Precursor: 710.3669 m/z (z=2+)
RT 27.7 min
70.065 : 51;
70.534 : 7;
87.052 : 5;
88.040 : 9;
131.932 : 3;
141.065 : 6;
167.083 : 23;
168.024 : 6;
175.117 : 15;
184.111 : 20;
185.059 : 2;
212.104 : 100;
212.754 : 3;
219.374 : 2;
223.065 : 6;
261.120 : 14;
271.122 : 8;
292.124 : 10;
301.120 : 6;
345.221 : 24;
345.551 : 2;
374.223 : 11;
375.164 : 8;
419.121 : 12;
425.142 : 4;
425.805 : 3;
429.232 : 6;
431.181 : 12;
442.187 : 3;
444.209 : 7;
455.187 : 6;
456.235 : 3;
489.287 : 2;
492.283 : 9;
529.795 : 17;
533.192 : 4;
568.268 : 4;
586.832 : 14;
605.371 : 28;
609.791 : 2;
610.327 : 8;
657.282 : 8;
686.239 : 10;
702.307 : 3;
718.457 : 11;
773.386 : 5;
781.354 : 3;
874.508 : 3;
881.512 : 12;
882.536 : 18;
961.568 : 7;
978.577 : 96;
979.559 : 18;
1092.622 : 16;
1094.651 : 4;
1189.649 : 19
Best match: DDPNPYLLFGIR (confident, 99%)
Molecular formula: C66H98N16O19; Error: -0.1 ppm; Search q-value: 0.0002; Protein: Multiple inositol polyphosphate phosphatase 1 (100578307, A0A7M7G9X0); Species: Apis mellifera; Observed mass: 1418.719 Da; Specificity: one end was not made by the enzyme
Interpreted peaks:
| m/z | ion |
|---|---|
| 70.07 | imm P |
| 87.05 | imm N |
| 88.04 | a1 |
| 175.12 | y1 |
| 212.10 | internal PN |
| 261.12 | internal PY |
| 345.22 | y3 |
| 375.16 | internal NPY |
| 492.28 | y4 |
| 586.83 | y10-NH3^2 |
| 605.37 | y5 |
| 718.46 | y6 |
| 881.51 | y7 |
| 961.57 | y8-NH3 |
| 978.58 | y8 |
| 1092.62 | y9 |
| 1189.65 | y10 |

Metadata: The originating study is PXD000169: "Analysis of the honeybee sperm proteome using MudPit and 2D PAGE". Source species: Apis mellifera. Sample details: material: sperm; time: adult male, 2-3 weeks after emergence; method: MudPIT, strong cation exchange then C18, Agilent QTOF. The protease used was trypsin.